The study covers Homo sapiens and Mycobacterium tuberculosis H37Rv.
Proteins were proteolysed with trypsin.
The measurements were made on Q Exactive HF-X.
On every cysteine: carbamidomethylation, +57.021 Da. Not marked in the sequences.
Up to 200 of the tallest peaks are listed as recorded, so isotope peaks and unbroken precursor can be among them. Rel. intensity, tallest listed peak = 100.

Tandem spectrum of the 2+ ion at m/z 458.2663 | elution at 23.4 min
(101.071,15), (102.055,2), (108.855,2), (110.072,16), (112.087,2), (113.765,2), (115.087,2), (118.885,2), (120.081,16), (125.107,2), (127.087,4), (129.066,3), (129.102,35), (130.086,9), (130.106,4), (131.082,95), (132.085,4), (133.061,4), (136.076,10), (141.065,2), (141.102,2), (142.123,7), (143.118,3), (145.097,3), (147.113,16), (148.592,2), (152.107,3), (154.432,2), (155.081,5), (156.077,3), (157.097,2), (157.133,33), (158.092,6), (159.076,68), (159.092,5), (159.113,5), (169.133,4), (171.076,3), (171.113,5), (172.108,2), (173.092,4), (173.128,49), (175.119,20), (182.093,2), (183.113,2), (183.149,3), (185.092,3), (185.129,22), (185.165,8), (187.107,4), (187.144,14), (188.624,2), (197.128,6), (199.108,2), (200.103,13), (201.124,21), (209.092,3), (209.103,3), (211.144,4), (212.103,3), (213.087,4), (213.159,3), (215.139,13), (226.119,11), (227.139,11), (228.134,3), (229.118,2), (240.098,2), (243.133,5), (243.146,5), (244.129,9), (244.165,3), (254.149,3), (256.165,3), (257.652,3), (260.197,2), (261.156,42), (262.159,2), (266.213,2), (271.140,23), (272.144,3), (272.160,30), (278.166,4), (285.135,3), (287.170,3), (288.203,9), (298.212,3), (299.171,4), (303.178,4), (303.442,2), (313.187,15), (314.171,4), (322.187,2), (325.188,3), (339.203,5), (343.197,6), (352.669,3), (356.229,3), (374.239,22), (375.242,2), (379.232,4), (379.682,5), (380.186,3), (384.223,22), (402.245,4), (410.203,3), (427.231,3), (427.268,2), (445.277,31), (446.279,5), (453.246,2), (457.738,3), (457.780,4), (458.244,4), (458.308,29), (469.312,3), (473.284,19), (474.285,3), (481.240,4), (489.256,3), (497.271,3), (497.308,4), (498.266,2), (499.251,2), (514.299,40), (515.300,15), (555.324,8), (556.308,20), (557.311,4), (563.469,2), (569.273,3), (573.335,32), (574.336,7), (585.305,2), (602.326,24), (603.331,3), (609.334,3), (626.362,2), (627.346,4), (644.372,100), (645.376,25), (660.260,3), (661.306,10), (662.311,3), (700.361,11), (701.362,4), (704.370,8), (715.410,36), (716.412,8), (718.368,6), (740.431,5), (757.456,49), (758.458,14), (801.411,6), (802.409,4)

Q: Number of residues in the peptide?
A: It has 9 residues.

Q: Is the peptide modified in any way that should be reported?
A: No modifications to list.

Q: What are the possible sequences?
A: SALAQALNK - secure

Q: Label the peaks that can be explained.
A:
- y1+, 147.113
- y2+, 261.156
- y3+, 374.239
- y4+, 445.277
- y5+, 573.335
- y5++, 287.170
- y6+, 644.372
- y7+, 757.456
- y7++, 379.232
- b2+, 159.076
- b3+, 272.160
- b4+, 343.197
- y1-H2O+, 129.102
- y1-NH3+, 130.086
- y2-H2O+, 243.146
- y2-NH3+, 244.129
- y3-H2O+, 356.229
- y4-H2O+, 427.268
- y5-NH3+, 556.308
- y6-NH3+, 627.346
- y7-NH3+, 740.431
- b2-H2O+, 141.065
- b3-H2O+, 254.149
- b4-H2O+, 325.188
- b5-H2O+, 453.246
- a2+, 131.082
- a3+, 244.165
- internal AL-CO, 157.133
- internal AQ-CO, 172.108
- internal AL, 185.129
- internal AQ, 200.103
- internal LN, 228.134
- internal ALA, 256.165
- internal AQA, 271.140
- internal ALN, 299.171
- internal LAQ, 313.187
- internal ALAQ, 384.223
- internal QALN, 427.231
- imm Q, 101.071
- y1-H2O+ isotope, 130.106
- a2+ isotope, 132.085
- y2+ isotope, 262.159
- internal AQA isotope, 272.144
- y3+ isotope, 375.242
- y4+ isotope, 446.279
- y5-NH3+ isotope, 557.311
- y5+ isotope, 574.336
- y6+ isotope, 645.376
- y7+ isotope, 758.458

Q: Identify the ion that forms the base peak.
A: The ion at m/z 644.372 is y6+, corresponding to the last 6 residues (AQALNK), charge 1+.

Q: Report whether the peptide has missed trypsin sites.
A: No missed sites.